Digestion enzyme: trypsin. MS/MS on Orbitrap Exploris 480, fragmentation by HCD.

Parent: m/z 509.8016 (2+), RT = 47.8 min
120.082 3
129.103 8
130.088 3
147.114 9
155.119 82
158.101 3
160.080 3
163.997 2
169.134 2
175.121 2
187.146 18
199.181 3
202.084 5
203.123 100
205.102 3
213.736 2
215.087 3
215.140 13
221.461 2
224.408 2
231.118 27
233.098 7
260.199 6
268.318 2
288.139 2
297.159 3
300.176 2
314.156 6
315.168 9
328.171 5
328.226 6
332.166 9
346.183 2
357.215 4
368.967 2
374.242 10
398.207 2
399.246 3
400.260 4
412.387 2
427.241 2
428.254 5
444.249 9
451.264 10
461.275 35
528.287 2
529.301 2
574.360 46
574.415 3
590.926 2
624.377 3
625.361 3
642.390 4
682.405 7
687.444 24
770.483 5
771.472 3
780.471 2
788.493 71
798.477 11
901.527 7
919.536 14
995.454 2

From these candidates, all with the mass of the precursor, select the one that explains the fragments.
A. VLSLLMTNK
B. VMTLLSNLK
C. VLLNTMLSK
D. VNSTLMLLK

Answer: B

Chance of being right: 99%
Fragment assignments: 129.103 (y1-H2O), 130.088 (y1-NH3), 147.114 (y1), 187.146 (internal TL-CO), 202.084 (internal SN), 203.123 (a2), 205.102 (internal MT-CO), 215.087 (internal MT-H2O), 215.140 (internal TL), 231.118 (b2), 233.098 (internal MT), 260.199 (y2), 297.159 (internal LSN-H2O), 314.156 (b3-H2O), 315.168 (internal LSN), 328.171 (internal MTL-H2O), 328.226 (internal TLL), 332.166 (b3), 346.183 (internal MTL), 357.215 (y3-NH3), 374.242 (y3), 427.241 (b4-H2O), 428.254 (internal LLSN), 444.249 (y4-NH3), 451.264 (y8-H2O++), 461.275 (y4), 574.360 (y5), 687.444 (y6), 770.483 (y7-H2O), 771.472 (y7-NH3), 788.493 (y7), 901.527 (y8-H2O), 919.536 (y8)